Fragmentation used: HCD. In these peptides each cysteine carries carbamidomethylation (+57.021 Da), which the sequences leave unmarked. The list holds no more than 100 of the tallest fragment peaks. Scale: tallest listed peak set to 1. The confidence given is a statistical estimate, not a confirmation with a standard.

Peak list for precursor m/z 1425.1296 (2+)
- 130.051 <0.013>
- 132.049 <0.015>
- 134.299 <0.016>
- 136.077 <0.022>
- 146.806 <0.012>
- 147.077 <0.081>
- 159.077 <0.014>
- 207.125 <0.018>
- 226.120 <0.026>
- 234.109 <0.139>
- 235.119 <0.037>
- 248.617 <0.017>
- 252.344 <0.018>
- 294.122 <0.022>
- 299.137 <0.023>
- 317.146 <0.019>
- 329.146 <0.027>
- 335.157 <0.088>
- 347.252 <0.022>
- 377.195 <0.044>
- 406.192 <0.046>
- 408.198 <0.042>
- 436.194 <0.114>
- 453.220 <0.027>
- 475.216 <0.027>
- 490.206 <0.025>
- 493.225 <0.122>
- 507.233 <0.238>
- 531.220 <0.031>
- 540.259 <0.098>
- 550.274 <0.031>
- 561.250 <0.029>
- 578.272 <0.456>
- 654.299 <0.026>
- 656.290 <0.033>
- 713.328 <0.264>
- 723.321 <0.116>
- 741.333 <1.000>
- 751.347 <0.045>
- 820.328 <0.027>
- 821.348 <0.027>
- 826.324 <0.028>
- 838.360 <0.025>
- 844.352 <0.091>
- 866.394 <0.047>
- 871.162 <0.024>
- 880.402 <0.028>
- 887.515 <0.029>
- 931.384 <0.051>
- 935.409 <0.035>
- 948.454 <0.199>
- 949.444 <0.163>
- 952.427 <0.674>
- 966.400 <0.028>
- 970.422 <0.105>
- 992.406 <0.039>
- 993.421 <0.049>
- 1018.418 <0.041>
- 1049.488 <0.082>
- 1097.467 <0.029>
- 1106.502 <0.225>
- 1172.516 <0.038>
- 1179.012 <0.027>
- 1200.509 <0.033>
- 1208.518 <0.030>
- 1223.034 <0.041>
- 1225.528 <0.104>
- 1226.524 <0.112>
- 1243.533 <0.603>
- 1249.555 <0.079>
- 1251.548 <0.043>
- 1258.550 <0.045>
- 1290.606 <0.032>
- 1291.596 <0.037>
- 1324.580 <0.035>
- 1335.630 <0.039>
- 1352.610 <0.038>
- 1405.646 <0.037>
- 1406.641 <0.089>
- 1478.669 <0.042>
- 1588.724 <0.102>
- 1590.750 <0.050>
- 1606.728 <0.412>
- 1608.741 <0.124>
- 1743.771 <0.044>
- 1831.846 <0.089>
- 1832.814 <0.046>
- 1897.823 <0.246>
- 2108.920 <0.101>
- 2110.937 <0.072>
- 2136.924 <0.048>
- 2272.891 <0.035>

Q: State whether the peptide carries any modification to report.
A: No, nothing to report.

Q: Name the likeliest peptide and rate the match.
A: SNPHAAYPNPGPSTSQPQSSMGYSATSQ, probability 0.99

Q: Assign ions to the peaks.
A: 130.051 y1-NH3+, 136.077 immonium Y, 147.077 y1+, 159.077 int. SA, 207.125 int. PH-CO, 226.120 int. QP, 234.109 y2+, 235.119 int. PH, 299.137 b3+, 317.146 y3-H2O+, 335.157 y3+, 377.195 int. PHAA, 406.192 y4+, 408.198 a4+, 436.194 b4+, 475.216 y5-H2O+, 490.206 b5-NH3+, 493.225 y5+, 507.233 b5+, 531.220 int. PQSSM, 540.259 int. PHAAY, 550.274 a6+, 561.250 b6-NH3+, 578.272 b6+, 656.290 y6+, 723.321 b7-H2O+, 741.333 b7+, 821.348 b8-NH3+, 844.352 y8+, 931.384 y9+, 935.409 b9-NH3+, 952.427 b9+, 1018.418 y10+, 1049.488 b10+, 1106.502 b11+, 1179.012 b23++, 1225.528 y12-H2O+, 1226.524 y12-H2O+ 13C, 1243.533 y12+, 1249.555 b25-NH3++, 1290.606 b13+, 1324.580 y26++, 1478.669 b15+, 1588.724 b16-H2O+, 1606.728 b16+, 1743.771 y17+, 1831.846 b18+, 1897.823 y19+, 2108.920 y21+, 2136.924 b21+

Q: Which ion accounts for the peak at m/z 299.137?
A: m/z 299.137 is identified as b3+, representing the first 3 residues (SNP), charge 1+.